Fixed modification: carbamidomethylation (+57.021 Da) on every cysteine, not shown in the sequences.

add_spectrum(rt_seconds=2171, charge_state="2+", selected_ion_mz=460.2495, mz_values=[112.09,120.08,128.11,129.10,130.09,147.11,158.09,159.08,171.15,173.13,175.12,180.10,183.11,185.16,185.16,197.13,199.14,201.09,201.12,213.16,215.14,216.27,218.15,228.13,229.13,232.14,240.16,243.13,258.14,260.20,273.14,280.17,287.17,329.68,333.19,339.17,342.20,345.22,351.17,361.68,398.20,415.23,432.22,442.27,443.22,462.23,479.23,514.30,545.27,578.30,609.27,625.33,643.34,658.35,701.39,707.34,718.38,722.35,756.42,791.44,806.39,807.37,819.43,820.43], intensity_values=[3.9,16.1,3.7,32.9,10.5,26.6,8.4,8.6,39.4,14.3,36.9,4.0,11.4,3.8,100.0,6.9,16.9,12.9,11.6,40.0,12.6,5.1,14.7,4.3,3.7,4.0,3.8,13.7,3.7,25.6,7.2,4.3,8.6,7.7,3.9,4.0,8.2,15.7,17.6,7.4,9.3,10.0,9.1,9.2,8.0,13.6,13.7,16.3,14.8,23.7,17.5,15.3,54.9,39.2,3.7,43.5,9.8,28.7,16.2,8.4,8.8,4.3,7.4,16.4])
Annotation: 147.11 (y1 +K), 351.17 (y3 +GM[+15.9949]), 479.23 (y4 +Q), 578.30 (y5 +V), 707.34 (y6 +E), 820.43 (y7 +L), 213.16 (b2 +VL), 342.20 (b3 +E), 129.10 (y1-H2O), 130.09 (y1-NH3), 287.17 (y3-CH4SO), 415.23 (y4-CH4SO), 514.30 (y5-CH4SO), 643.34 (y6-CH4SO), 756.42 (y7-CH4SO), 185.16 (a2)
Interpretation: VLEVQGM[+15.9949]K - 99%
Molecular formula: C39H70N10O13S; Theoretical neutral mass: 918.4845 Da; Intensity explained: 45%; Backbone bonds with an ion: 6 of 7; Order taken from the database: G6-M7

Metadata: The digestion used trypsin. Instrument | Q Exactive HF.